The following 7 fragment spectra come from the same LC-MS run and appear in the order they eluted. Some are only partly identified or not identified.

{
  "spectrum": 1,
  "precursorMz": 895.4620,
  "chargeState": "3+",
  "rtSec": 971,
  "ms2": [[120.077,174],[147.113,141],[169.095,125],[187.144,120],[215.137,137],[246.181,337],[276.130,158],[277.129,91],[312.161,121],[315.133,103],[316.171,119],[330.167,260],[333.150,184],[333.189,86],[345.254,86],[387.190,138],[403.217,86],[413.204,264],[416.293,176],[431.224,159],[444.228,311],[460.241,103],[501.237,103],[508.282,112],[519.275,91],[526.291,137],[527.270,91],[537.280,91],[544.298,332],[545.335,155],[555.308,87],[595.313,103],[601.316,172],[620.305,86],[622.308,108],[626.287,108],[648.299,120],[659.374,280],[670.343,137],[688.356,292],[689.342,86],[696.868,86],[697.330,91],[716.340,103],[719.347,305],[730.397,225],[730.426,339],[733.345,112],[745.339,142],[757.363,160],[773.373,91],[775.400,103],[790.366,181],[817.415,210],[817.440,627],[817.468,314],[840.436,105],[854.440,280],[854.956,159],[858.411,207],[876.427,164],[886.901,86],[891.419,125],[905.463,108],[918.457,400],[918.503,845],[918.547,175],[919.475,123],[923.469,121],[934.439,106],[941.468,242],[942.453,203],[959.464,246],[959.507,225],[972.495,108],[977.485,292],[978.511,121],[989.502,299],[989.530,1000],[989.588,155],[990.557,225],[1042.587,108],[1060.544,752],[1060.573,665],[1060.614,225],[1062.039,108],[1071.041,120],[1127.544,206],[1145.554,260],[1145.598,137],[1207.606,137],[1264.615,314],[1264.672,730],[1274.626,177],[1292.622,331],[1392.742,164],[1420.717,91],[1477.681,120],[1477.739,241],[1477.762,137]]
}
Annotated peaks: 147.113: y1+ +K; 246.181: y2+ +V; 345.254: y3+ +V; 416.293: y4+ +A; 545.335: y5+ +E; 659.374: y6+ +N; 730.397: y7+ +A; 817.440: y8+ +S; 918.503: y9+ +T; 989.530: y10+ +A; 1060.573: y11+ +A; 1264.672: y13+ +GF; 696.868: y14++ +Q; 854.440: y17++ +PAF; 1071.041: y22++; 215.137: b2+ +TL; 330.167: b3+ +D; 544.298: b5+ +TL; 601.316: b6+ +G; 688.356: b7+ +S; 876.427: b9+ +ST; 977.485: b10+ +T; 1145.554: b12+ +PA; 1292.622: b13+ +F; 1420.717: b14+ +Q; 1477.739: b15+ +G; 972.495: y10-NH3+; 595.313: y12-H2O++; 1062.039: y22-H2O++; 312.161: b3-H2O+; 413.204: b4-H2O+; 526.291: b5-H2O+; 670.343: b7-H2O+; 757.363: b8-H2O+; 858.411: b9-H2O+; 959.464: b10-H2O+; 1127.544: b12-H2O+; 1274.626: b13-H2O+; 187.144: a2+; 315.133: internal ANE; 387.190: internal DTLG; 444.228: internal PAFQ
Shortlist:
#1 TLDTLGSSTTPAFQGFAATSANEAVVK (prob. 99%)
Modified residues: none | Order taken from the database: T1-L2, T4-L5, S8-T9, P11-A12

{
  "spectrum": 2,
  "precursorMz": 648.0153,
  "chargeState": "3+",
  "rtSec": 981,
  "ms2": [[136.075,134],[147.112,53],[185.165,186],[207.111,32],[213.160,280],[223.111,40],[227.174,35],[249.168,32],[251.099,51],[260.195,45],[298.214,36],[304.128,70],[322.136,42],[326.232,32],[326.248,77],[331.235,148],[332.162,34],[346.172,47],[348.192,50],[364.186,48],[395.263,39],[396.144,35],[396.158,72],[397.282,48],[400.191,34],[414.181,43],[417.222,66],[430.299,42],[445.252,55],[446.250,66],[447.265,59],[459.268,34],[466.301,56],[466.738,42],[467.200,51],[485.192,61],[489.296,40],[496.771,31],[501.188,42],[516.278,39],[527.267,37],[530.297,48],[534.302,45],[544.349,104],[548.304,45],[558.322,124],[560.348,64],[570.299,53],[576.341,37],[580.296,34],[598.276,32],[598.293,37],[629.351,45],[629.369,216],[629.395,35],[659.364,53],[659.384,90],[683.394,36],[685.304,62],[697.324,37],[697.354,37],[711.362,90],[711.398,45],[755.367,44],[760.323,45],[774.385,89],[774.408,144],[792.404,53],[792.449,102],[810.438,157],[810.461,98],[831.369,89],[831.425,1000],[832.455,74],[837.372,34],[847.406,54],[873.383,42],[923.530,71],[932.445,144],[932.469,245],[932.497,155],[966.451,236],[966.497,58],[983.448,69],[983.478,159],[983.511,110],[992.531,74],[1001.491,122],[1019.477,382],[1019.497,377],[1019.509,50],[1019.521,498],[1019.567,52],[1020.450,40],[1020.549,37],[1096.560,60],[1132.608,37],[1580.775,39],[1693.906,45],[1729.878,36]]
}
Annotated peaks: 147.112: y1+ +K; 260.195: y2+ +I; 331.235: y3+ +A; 430.299: y4+ +V; 544.349: y5+ +N; 659.364: y6+ +D; 774.408: y7+ +D; 831.425: y8+ +G; 932.469: y9+ +T; 466.738: y9++; 1019.497: y10+ +S; 1729.878: y16+; 213.160: b2+ +VL; 326.248: b3+ +L; 397.282: b4+ +A; 560.348: b5+ +Y; 810.438: b7+ +SY; 923.530: b8+ +I; 1001.491: y10-H2O+; 629.369: b6-H2O+; 992.531: b9-H2O+; 185.165: a2+; 227.174: internal LL; 298.214: internal LLA; 348.192: internal LAY; 364.186: internal SYI; 136.075: imm. Y
Shortlist:
#1 VLLAYSYISTGDDNVAIK (prob. 99%)
Modified residues: none | Order taken from the database: V1-L2, S6-Y7

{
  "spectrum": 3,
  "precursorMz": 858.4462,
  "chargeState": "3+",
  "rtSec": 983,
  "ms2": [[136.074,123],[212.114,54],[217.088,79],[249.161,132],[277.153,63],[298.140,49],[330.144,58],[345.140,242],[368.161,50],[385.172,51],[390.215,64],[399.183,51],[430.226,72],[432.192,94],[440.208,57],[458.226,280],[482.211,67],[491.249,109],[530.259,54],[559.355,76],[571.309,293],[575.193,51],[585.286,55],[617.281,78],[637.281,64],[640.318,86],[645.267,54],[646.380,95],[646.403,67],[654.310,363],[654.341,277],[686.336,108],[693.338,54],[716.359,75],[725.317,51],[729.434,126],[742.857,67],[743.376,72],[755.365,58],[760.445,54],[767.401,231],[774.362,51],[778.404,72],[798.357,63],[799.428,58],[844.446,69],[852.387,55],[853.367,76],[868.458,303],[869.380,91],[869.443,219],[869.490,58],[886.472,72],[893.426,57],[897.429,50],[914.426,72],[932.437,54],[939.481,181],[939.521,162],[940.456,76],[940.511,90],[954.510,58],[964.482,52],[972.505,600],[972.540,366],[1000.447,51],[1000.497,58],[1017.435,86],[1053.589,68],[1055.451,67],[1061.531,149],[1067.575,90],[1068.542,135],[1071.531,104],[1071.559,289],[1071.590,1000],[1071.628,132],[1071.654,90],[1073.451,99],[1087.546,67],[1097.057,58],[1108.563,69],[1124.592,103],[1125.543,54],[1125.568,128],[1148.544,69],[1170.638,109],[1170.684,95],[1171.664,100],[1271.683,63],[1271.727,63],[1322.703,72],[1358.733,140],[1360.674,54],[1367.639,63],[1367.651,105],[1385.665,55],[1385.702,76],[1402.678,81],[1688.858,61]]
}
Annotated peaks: 559.355: y5+; 646.380: y6+ +S; 760.445: y7+ +N; 972.505: y9+ +DP; 1071.590: y10+ +V; 1170.638: y11+ +V; 1271.683: y12+ +T; 1358.733: y13+ +S; 844.446: y16++ +NSQ; 345.140: b3+ +TDQ; 458.226: b4+ +I; 571.309: b5+ +L; 686.336: b6+ +D; 1000.497: b9+ +SIN; 1087.546: b10+ +S; 954.510: y9-H2O+; 1053.589: y10-H2O+; 778.404: y15-H2O++; 440.208: b4-H2O+; 755.365: b7-H2O+; 868.458: b8-H2O+; 1385.665: b13-H2O+; 330.144: internal NSQ
Shortlist:
#1 TDQILDSINSQSTVVDPNSGTLLR (prob. 99%)
Modified residues: none | Order taken from the database: T1-Q3, S7-I8, D16-P17, G20-R24

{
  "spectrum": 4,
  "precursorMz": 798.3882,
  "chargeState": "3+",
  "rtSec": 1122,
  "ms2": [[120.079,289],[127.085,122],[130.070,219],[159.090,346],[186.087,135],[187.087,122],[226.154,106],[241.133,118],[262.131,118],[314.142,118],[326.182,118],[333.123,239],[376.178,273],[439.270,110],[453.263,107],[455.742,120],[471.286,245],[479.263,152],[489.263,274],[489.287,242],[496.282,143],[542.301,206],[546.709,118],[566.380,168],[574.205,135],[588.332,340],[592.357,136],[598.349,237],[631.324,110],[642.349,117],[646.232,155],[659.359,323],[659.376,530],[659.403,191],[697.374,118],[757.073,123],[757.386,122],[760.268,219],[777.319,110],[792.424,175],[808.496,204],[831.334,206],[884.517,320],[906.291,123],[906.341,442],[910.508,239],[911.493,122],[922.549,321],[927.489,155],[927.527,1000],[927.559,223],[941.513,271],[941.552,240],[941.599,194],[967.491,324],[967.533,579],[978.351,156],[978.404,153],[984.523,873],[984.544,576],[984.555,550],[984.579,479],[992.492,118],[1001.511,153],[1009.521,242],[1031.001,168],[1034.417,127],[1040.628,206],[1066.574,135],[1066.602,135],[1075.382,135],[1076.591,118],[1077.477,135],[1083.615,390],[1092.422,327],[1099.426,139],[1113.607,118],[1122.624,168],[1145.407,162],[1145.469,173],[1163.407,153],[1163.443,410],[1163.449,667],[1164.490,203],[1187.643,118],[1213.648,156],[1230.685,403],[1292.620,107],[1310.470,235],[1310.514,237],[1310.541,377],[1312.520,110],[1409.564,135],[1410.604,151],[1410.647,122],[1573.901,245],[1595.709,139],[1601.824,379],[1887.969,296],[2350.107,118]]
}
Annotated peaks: 376.178: y3+ +NDK; 489.263: y4+ +L; 588.332: y5+ +V; 659.376: y6+ +A; 884.517: y8+ +PK; 941.552: y9+ +G; 1040.628: y10+ +V; 1031.001: y18++; 186.087: b2+ +AN; 333.123: b3+ +M(ox); 642.349: y6-NH3+; 120.079: imm. F; 159.090: imm. W
Shortlist:
#1 ANM(ox)PNEM(ox)EWAFVGPKAVLNDK (prob. 90%)
Modified residues: oxidation on M3 and oxidation on M7 | Order taken from the database: A1-N2, P4-F11, P14-K15, N19-K21

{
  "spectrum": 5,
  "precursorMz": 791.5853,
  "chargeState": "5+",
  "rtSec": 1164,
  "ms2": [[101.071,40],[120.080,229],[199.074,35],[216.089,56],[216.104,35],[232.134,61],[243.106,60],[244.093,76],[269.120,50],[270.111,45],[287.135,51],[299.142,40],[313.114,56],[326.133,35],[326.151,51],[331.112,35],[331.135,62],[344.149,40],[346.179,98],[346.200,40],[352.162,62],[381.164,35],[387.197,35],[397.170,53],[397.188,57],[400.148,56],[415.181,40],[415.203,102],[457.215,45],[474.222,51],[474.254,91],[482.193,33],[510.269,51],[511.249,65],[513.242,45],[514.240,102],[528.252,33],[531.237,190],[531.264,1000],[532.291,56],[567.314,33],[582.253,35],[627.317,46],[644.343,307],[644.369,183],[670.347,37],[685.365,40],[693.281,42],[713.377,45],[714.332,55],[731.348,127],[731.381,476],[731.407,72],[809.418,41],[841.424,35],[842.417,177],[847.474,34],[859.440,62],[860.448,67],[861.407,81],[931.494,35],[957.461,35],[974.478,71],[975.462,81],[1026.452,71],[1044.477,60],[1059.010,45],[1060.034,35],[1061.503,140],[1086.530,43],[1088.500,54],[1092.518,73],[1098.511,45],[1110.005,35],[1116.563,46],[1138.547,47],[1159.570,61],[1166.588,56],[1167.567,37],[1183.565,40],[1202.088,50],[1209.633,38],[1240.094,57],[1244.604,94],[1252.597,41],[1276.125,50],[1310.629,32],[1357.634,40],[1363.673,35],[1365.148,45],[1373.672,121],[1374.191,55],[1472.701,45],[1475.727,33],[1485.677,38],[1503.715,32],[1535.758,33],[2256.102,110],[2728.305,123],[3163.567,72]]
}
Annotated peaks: 346.179: y3+ +NGR; 531.264: y5+ +GQ; 644.343: y6+ +I; 731.381: y7+ +S; 859.440: y8+ +Q; 974.478: y9+ +D; 1061.503: y10+ +S; 243.106: b3+ +GAN; 714.332: b8+; 1086.530: b20++; 1373.672: b26++; 457.215: y4-NH3+; 514.240: y5-NH3+; 627.317: y6-NH3+; 713.377: y7-H2O+; 841.424: y8-H2O+; 842.417: y8-NH3+; 1044.477: y10-NH3+; 326.151: b4-H2O+; 397.188: b5-H2O+; 510.269: b6-H2O+; 511.249: b6-NH3+; 809.418: b9-H2O+; 1485.677: b14-NH3+; 2728.305: b26-H2O+; 1365.148: b26-NH3++; 101.071: a2+; 244.093: internal DQ; 270.111: internal PGD; 287.135: internal ANT; 120.080: imm. F; 860.448: y8+ 13C
Shortlist:
#1 GANTALDALYHFNNPGDMLRPYVSAGFSDQSIGQNGR (prob. 90%)
Modified residues: none | Protein: OmpA family protein (YA0595_07895, A0AAW4DW74) | Order taken from the database: G1-N3, T4-A8, L9-R20, P21-G26, G33-Q34, N35-R37

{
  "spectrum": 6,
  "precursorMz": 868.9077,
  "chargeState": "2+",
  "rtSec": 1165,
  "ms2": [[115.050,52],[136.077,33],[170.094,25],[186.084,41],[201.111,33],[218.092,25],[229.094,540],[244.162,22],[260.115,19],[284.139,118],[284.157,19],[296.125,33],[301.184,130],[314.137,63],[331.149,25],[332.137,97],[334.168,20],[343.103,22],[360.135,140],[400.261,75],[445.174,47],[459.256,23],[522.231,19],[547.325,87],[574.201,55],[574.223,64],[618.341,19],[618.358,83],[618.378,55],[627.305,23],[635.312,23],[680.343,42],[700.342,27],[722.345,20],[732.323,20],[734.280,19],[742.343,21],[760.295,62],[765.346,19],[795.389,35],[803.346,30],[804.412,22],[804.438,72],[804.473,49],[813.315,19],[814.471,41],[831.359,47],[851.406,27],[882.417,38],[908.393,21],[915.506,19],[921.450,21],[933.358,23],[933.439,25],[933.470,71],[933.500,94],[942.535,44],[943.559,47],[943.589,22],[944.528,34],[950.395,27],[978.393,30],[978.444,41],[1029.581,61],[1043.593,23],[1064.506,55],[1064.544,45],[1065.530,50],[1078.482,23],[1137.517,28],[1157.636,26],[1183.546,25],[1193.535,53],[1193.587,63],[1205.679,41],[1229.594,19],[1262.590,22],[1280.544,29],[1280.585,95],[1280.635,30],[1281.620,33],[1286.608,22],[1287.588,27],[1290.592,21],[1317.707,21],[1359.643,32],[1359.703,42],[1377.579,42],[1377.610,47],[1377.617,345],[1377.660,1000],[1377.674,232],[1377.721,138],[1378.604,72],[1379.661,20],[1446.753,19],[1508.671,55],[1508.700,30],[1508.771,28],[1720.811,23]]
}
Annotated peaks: 244.162: y2+ +PK; 301.184: y3+ +G; 400.261: y4+ +V; 547.325: y5+ +F; 618.358: y6+ +A; 804.438: y7+ +W; 933.470: y8+ +E; 1064.506: y9+ +M; 1193.587: y10+ +E; 186.084: b2+ +AN; 933.358: b8+; 284.157: y3-NH3+; 1290.592: y11-NH3+
Shortlist:
#1 ANM(ox)PNEMEWAFVGPK (prob. 65%)
#2 ANMPNEM(ox)EWAFVGPK (prob. 25%)

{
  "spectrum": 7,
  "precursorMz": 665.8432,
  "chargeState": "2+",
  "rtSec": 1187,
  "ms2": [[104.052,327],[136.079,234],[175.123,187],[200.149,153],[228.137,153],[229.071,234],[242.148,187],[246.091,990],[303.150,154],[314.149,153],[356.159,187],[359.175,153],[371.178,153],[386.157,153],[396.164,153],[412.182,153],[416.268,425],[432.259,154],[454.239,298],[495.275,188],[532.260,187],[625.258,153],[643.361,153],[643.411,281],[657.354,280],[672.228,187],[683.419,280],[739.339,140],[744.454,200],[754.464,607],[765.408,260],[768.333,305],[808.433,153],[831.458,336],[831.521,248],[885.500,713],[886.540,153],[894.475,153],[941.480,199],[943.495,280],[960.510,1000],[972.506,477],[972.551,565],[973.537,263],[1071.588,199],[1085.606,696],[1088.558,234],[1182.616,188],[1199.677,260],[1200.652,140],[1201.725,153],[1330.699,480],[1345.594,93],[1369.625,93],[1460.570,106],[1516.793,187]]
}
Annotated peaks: 683.419: y5+; 754.464: y6+ +A; 885.500: y7+ +M; 972.506: y8+ +S; 1085.606: y9+ +L; 246.091: b2+ +MN; 359.175: b3+ +L; 1182.616: y10-NH3+; 1330.699: precursor+; 104.052: imm. M; 136.079: imm. Y
Shortlist:
#1 MNLSMALFYIK (prob. 90%)
Modified residues: none | Order taken from the database: M1-N2, L7-K11

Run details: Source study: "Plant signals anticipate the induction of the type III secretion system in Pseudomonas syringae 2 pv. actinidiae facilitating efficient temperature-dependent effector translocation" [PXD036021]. The sample comes from Pseudomonas syringae. The protease used was trypsin. Acquisition was done on TripleTOF 5600.